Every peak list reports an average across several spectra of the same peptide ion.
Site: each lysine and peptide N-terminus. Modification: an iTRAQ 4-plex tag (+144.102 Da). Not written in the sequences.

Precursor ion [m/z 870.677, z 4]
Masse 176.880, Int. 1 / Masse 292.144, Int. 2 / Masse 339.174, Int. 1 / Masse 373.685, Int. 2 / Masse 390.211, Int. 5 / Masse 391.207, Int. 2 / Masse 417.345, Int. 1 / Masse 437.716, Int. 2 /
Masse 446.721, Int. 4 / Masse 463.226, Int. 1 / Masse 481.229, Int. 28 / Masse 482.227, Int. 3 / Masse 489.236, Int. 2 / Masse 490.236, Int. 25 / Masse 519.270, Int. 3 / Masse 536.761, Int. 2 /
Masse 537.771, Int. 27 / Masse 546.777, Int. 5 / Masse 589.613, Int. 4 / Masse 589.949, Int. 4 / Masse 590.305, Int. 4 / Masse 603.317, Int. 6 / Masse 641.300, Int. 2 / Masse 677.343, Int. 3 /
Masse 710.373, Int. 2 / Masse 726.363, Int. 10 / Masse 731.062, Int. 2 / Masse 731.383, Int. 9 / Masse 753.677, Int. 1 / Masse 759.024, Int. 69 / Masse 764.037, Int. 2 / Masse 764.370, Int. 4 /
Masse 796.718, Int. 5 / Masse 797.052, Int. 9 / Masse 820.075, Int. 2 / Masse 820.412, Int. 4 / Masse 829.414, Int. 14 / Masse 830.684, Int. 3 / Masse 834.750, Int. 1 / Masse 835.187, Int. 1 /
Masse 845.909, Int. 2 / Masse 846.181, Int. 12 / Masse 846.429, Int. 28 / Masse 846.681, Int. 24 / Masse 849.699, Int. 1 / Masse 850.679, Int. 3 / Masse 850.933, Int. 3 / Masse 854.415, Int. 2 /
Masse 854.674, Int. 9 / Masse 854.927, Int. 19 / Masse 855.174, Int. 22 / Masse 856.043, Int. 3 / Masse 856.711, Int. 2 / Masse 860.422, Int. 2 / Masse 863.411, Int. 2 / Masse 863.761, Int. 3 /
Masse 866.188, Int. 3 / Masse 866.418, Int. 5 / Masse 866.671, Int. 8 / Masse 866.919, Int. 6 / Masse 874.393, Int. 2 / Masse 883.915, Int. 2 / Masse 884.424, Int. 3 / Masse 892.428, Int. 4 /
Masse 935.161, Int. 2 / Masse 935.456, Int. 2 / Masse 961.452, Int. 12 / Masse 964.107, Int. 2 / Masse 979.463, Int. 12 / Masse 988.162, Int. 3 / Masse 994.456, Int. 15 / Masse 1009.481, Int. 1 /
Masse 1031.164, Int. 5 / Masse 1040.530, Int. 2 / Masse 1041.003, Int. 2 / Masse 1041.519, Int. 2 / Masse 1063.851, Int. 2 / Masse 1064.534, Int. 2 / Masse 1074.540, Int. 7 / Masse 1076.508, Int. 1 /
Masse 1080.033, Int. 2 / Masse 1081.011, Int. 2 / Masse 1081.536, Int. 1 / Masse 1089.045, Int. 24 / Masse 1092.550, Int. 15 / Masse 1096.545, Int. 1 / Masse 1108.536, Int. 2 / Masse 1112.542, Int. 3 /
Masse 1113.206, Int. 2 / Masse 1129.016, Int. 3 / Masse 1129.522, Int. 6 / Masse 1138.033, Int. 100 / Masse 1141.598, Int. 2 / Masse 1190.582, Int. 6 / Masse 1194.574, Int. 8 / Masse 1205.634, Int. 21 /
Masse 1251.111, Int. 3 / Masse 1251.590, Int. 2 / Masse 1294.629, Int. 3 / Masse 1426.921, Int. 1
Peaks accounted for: {"y3": 390.211, "y9": 994.456, "y11": 1190.582, "y15^2+": 883.915, "y15^3+": 589.613, "y20^2+": 1138.033, "y20^3+": 759.024, "y21^2+": 1194.574, "y21^3+": 796.718, "y22^2+": 1251.111, "y23^2+": 1294.629, "y23^3+": 863.411, "b1": 292.144, "b2": 391.207, "b3": 519.270, "b4": 590.305, "b5": 677.343, "b6": 764.370, "b7": 892.428, "b8": 979.463, "b9": 1092.550, "b10": 1205.634, "b19^3+": 764.037, "b21^3+": 829.414, "y10-17": 1076.508, "y19-98^2+": 1040.530, "y19-17^2+": 1081.011, "y20-98^2+": 1089.045, "y20-18^2+": 1129.016, "y20-17^2+": 1129.522, "b8-18": 961.452, "b9-18": 1074.540, "precursor-98^4+": 846.181, "precursor-64^4+": 854.674, "precursor-18^4+": 866.188, "precursor-17^4+": 866.418, "internal PSAFS": 490.236, "y15^3+ isotope": 589.949, "y21^3+ isotope": 797.052, "precursor-98^4+ isotope": 846.429, "precursor-98^4+ 2nd isotope": 846.681, "precursor-64^4+ isotope": 854.927, "precursor-64^4+ 2nd isotope": 855.174, "precursor-17^4+ isotope": 866.671, "precursor-17^4+ 2nd isotope": 866.919, "y15^2+ isotope": 884.424}
Peptide: M(ox)VQASSQSLLPPAQDRPRS(ph)PVPSAFSDQSR
Confidence: almost certain
Modified residues: oxidation on M1 and phosphorylation on S19
Theoretical neutral mass: 3478.6786 Da
Matched intensity: 75%
Protein match: Serine/arginine repetitive matrix protein 2 (Srrm2, Q8BTI8)
Protein positions: 2386-2415
Organism: Mus musculus

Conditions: Derived from Mus musculus. Fragmentation = HCD.